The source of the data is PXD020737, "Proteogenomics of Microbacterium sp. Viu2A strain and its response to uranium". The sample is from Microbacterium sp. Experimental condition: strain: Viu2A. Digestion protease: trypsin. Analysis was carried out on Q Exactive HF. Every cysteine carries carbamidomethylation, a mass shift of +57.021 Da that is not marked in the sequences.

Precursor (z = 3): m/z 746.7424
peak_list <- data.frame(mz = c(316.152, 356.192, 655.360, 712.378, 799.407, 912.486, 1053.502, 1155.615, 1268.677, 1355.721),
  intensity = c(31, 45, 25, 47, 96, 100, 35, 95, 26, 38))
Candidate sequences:
1) IGNAIDSIVSLGSVLSGTHLER (0.90)
Mods: none | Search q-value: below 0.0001 | Order taken from the database: I1-A4, I5-V9, G12-V14, T18-R22
Identified fragments: 655.36 -> y5; 712.38 -> y6; 799.41 -> y7; 912.49 -> y8; 1155.62 -> y11; 1268.68 -> y12; 1355.72 -> y13; 356.19 -> b4; 316.15 -> internal IDS